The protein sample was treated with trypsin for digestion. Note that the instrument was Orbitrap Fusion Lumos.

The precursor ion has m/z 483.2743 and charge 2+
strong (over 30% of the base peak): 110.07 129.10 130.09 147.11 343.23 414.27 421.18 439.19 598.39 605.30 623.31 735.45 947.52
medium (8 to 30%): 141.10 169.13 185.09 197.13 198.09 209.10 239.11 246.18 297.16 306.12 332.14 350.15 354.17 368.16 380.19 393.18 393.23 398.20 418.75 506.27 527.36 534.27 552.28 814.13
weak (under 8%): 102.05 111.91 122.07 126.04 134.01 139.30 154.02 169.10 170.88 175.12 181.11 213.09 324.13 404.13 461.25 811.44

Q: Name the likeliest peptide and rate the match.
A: ETHAIAPVK
Probability correct: 0.99

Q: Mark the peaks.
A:
ion	m/z
y1 +K	147.11
y2 +V	246.18
y3 +P	343.23
y4 +A	414.27
y5 +I	527.36
y6 +A	598.39
y7 +H	735.45
y8^2+ +T	418.75
b3 +ETH	368.16
b4 +A	439.19
b5 +I	552.28
b6 +A	623.31
y1-H2O	129.10
y1-NH3	130.09
b2-H2O	213.09
b3-H2O	350.15
b4-H2O	421.18
b5-H2O	534.27
b6-H2O	605.30
a1	102.05
AP-CO internal	141.10
AP internal	169.10
PV-CO internal	169.13
PV internal	197.13
HA internal	209.10
TH internal	239.11
imm(H)	110.07

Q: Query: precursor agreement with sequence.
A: theoretical_mz=483.2744; error=-0.1 ppm.

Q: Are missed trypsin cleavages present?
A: No missed sites.

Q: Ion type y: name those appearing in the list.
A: y1, y2, y3, y4, y5, y6, y7 and y8.